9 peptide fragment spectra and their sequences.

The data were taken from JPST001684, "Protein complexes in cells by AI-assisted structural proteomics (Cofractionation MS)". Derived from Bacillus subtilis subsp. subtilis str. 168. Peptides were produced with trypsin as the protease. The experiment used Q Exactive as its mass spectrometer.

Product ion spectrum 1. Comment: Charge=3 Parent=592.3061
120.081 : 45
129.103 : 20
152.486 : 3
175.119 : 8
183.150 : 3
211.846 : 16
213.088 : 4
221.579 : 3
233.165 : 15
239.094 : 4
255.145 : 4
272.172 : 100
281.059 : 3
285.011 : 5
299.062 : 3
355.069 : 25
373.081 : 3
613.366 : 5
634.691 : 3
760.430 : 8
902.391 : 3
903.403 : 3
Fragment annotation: y1 = 175.119, y2 = 272.172, y5 = 613.366, y6 = 760.430, b8 = 902.391, y2-17 = 255.145, int. PD = 213.088, immonium F = 120.081
Peptide call: DM[Oxidation]KDLPDALFIIDPR (prob. 0.90)
Modifications: oxidation on M2
Matched intensity: 62%
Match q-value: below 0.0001
Protein match: Small ribosomal subunit protein uS2 (rpsB, P21464)
Location: 153-167
Species: Bacillus subtilis

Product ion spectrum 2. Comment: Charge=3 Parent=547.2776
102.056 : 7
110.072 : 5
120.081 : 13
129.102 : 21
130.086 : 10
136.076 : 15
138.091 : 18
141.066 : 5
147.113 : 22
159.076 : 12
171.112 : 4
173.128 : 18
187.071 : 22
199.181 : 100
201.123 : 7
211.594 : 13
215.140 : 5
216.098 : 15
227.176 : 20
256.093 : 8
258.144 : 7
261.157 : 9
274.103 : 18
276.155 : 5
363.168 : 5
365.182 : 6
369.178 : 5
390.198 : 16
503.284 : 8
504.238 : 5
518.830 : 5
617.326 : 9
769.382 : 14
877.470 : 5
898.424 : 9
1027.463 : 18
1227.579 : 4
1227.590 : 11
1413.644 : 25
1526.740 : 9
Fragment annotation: y1 = 147.113, y2 = 276.155, y3 = 390.198, y4 = 503.284, y6 = 769.382, y7 = 898.424, y8 = 1027.463, y10 = 1227.590, y12 = 1413.644, y13 = 1526.740, b2 = 227.176, y1-18 = 129.102, y1-17 = 130.086, y2-18 = 258.144, a2 = 199.181, int. GE-28 = 159.076, int. LG = 171.112, int. SL-28 = 173.128, int. GE = 187.071, int. SL = 201.123, int. GES-18 = 256.093, int. GES = 274.103, immonium E = 102.056, immonium H = 110.072
Peptide call: LLGESLEEHEINEK (prob. 0.99)
Modifications: none
Matched intensity: 74%
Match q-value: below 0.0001
Protein match: SPbeta prophage-derived pesticidal crystal protein-like YokG (yokG, O32000)
Location: 212-225
Species: Bacillus subtilis

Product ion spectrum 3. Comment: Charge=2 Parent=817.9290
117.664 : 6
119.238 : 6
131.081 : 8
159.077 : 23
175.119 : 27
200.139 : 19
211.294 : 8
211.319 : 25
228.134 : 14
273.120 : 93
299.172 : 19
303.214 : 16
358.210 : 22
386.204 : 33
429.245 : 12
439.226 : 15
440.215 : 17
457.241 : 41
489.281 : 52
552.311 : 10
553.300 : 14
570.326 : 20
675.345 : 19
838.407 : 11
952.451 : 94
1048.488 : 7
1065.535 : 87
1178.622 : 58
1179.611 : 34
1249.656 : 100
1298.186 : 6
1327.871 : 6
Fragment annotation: y1 = 175.119, y2 = 303.214, y4 = 489.281, y6 = 675.345, y7 = 838.407, y8 = 952.451, y9 = 1065.535, y10 = 1178.622, y11 = 1249.656, b2 = 159.077, b3 = 273.120, b4 = 386.204, b5 = 457.241, b6 = 570.326, b5-18 = 439.226, b5-17 = 440.215, b6-18 = 552.311, b6-17 = 553.300, a2 = 131.081, a4 = 358.210, a5 = 429.245, int. NI-28 = 200.139, int. NI = 228.134, int. ANI = 299.172
Peptide call: SANIALINYADGEKR (prob. 0.99)
Modifications: none
Matched intensity: 89%
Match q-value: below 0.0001
Protein match: Large ribosomal subunit protein uL2 (rplB, P42919)
Location: 88-102
Species: Bacillus subtilis

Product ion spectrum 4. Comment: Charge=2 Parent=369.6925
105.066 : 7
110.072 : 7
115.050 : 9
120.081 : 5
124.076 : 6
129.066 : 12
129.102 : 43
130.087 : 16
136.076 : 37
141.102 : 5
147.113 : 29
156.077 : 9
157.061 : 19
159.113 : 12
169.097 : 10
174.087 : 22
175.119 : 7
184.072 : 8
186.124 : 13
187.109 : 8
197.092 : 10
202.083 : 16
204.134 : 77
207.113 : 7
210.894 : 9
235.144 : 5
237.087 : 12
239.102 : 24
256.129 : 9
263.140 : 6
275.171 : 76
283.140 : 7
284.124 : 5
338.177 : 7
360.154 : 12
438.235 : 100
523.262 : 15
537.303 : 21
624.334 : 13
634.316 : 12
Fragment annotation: y1 = 147.113, y2 = 204.134, y3 = 275.171, y4 = 438.235, y5 = 537.303, y6 = 624.334, b2 = 202.083, y1-18 = 129.102, y1-17 = 130.087, y2-18 = 186.124, y2-17 = 187.109, b2-18 = 184.072, b3-18 = 283.140, b3-17 = 284.124, a2 = 174.087, int. AG = 129.066, int. VY-28 = 235.144, int. VY = 263.140, immonium Y = 136.076
Peptide call: NSVYAGK (prob. 0.99)
Modifications: none
Matched intensity: 71%
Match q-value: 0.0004
Protein match: Uncharacterized oxidoreductase YuxG (yuxG, P40747)
Location: 568-574
Species: Bacillus subtilis

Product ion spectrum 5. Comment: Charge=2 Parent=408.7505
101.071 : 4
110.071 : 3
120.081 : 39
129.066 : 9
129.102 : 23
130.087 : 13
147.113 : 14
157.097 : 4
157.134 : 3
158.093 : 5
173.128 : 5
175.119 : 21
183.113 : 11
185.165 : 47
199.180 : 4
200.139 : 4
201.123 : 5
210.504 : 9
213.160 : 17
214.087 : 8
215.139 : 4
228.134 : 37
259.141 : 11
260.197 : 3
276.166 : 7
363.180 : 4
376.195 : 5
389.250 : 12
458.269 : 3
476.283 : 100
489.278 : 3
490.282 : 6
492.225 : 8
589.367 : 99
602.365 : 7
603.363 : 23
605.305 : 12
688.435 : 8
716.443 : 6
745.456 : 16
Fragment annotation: y1 = 175.119, y2 = 276.166, y3 = 389.250, y4 = 476.283, y5 = 589.367, y6 = 688.435, y7 = 745.456, b2 = 129.066, b3 = 228.134, y1-17 = 158.093, y2-17 = 259.141, y4-18 = 458.269, a2 = 101.071, a3 = 200.139, int. GV-28 = 129.102, int. GV = 157.097, int. LS-28 = 173.128, int. LS-18 = 183.113, int. VL-28 = 185.165, int. LS = 201.123, int. VL = 213.160, int. LT = 215.139
Peptide call: AGVLSLTR (prob. 0.99)
Modifications: none
Matched intensity: 73%
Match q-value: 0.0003
Protein match: Probable 2,4-dienoyl-CoA reductase [(2E)-enoyl-CoA-producing] (fadH, O34717)
Location: 158-165
Species: Bacillus subtilis

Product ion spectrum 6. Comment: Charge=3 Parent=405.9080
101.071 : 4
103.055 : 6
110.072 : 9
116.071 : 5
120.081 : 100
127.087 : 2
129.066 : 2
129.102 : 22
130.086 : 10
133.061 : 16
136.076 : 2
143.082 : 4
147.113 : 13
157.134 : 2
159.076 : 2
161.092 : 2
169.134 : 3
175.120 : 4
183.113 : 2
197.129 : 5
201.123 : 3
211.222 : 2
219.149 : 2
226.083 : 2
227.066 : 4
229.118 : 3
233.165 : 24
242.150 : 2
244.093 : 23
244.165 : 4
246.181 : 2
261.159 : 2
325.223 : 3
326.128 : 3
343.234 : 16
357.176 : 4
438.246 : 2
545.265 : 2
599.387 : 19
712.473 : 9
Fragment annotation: y1 = 147.113, y2 = 246.181, y3 = 343.234, y6 = 599.387, y7 = 712.473, b2 = 261.159, y1-18 = 129.102, y1-17 = 130.086, y3-18 = 325.223, a2 = 233.165, int. GA = 129.066, int. PV-28 = 169.134, int. PV = 197.129, int. ID-28 = 201.123, int. ID = 229.118, int. QL = 242.150, int. DQ = 244.093, int. IDQ = 357.176, immonium Q = 101.071, immonium F = 120.081
Peptide call: FIDQLGAKPVK (prob. 0.99)
Modifications: none
Matched intensity: 78%
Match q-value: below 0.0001
Protein match: Galactose-1-phosphate uridylyltransferase (galT, P39575)
Location: 499-509
Species: Bacillus subtilis

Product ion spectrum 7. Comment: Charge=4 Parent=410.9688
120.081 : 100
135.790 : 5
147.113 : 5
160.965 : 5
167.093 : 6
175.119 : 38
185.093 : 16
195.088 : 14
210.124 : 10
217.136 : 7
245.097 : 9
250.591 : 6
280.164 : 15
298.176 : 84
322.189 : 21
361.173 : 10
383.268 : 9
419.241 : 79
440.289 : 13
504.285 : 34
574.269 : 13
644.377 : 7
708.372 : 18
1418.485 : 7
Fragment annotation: y1 = 175.119, y2 = 322.189, y3 = 419.241, y3^2 = 210.124, b2 = 195.088, b5 = 574.269, b6^2 = 361.173, a2 = 167.093, int. SIP-18 = 280.164, int. SIP = 298.176, immonium F = 120.081
Peptide call: GHEIHFITSSIPFR (prob. 0.90)
Modifications: none
Matched intensity: 74%
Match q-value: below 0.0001
Protein match: N-acetyl-alpha-D-glucosaminyl L-malate synthase (bshA, P42982)
Location: 32-45
Species: Bacillus subtilis

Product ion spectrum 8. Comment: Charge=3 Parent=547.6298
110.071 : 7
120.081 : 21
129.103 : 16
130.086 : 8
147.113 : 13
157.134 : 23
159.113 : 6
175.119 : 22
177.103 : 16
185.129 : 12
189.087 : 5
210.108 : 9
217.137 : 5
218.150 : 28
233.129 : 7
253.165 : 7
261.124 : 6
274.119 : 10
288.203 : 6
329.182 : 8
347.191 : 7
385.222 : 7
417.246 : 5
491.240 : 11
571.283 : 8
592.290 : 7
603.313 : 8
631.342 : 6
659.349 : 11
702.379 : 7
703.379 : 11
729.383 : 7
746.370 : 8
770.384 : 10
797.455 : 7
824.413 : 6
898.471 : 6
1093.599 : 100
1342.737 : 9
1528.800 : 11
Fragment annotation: y1 = 175.119, y6 = 659.349, b5 = 571.283, b7 = 770.384
Peptide call: RADLDAQLVADNIAR (prob. 0.90)
Modifications: none
Matched intensity: 10%
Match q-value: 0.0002
Protein match: Small ribosomal subunit protein uS3 (rpsC, P21465)
Location: 107-121
Species: Bacillus subtilis

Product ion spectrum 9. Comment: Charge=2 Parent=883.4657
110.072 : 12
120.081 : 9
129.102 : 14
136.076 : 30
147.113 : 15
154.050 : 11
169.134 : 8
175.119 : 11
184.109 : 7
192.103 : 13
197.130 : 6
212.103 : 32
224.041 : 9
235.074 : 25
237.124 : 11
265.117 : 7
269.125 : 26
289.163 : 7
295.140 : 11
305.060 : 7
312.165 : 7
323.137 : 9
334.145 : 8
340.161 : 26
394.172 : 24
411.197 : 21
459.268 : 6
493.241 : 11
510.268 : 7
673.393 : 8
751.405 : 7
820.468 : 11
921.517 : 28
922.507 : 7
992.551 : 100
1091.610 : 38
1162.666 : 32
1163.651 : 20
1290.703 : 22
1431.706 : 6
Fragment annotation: y1 = 175.119, y2 = 289.163, y4 = 459.268, y6 = 673.393, y7 = 820.468, y8 = 921.517, y9 = 992.551, y10 = 1091.610, y11 = 1162.666, y13 = 1290.703, y15^2 = 751.405, b2 = 265.117, a2 = 237.124, int. PN-28 = 184.109, int. PN = 212.103, int. PNG = 269.125, int. PNGA = 340.161, int. PNGAA = 411.197, int. PNGAAV = 510.268, immonium F = 120.081, immonium Y = 136.076
Peptide call: YTPNGAAVATFTLAVNR (prob. 0.99)
Modifications: none
Matched intensity: 67%
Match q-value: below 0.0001
Protein match: Single-stranded DNA-binding protein A (ssbA, P37455)
Location: 19-35
Species: Bacillus subtilis